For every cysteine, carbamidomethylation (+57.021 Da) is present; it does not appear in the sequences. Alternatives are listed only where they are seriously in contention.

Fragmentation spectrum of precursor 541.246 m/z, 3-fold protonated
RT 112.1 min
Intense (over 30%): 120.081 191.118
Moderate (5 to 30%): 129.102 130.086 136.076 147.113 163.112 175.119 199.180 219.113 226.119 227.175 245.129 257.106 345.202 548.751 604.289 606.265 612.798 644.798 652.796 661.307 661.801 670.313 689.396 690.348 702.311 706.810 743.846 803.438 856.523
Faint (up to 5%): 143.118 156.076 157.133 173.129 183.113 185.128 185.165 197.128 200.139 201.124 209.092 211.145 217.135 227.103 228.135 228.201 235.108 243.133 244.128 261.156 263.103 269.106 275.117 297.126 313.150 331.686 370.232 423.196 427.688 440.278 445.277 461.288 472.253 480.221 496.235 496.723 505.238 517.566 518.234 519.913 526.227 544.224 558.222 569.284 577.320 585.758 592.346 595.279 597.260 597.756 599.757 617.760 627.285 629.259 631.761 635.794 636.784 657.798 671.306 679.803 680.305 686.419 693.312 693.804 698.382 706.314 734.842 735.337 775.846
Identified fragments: none made
Possible sequences: no confident match
Precursor neutral mass: 1620.716 Da

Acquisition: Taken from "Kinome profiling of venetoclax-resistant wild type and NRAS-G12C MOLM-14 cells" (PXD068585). The material is from Homo sapiens. Protein digestion was performed with trypsin. Spectra were recorded on Q Exactive HF using HCD fragmentation.